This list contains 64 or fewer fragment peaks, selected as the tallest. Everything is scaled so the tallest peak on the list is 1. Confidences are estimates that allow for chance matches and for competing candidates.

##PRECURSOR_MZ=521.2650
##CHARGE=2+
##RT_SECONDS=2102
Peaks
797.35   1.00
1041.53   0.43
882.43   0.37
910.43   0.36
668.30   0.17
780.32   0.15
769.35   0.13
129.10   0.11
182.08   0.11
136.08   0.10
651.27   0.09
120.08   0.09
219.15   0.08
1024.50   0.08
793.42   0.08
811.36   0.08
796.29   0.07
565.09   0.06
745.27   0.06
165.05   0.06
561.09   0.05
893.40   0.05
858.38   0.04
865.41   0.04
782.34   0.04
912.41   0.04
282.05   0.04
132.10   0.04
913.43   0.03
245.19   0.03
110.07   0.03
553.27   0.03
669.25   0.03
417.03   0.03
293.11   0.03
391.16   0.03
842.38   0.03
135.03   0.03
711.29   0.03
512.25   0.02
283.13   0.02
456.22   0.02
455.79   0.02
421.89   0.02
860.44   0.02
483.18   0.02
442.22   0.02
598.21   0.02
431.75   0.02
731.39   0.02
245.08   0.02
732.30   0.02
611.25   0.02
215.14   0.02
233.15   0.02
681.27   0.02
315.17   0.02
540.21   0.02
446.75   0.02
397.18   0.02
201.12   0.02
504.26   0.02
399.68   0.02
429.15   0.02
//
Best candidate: KADTHDEIL
ID confidence: high, 99%
Could also be: none close
Modified residues: none; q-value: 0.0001; Observed mass: 1040.515 Da; Order not shown by the fragments: T4-H5
Fragment ions: b7 = 797.35, a8 = 882.43, b8 = 910.43, b6 = 668.30, b7-NH3 = 780.32, a7 = 769.35, b6-NH3 = 651.27, b8-NH3 = 893.40, y1 = 132.10, y8 = 913.43, y2 = 245.19, H immonium = 110.07, b5 = 553.27, y7 = 842.38, int(THDE) = 483.18, int(DE) = 245.08, b3 = 315.17

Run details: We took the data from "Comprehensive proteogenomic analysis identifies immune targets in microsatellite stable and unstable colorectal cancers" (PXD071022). The biological material was derived from Homo sapiens. Sample conditions: material: primary tumor tissue (colon); clinical group: colorectal adenocarcinoma; extract: HLA class I peptides (W6/32 immunoprecipitation). No enzymatic digestion preceded the measurement of these peptides. Spectra were acquired on Orbitrap Ascend.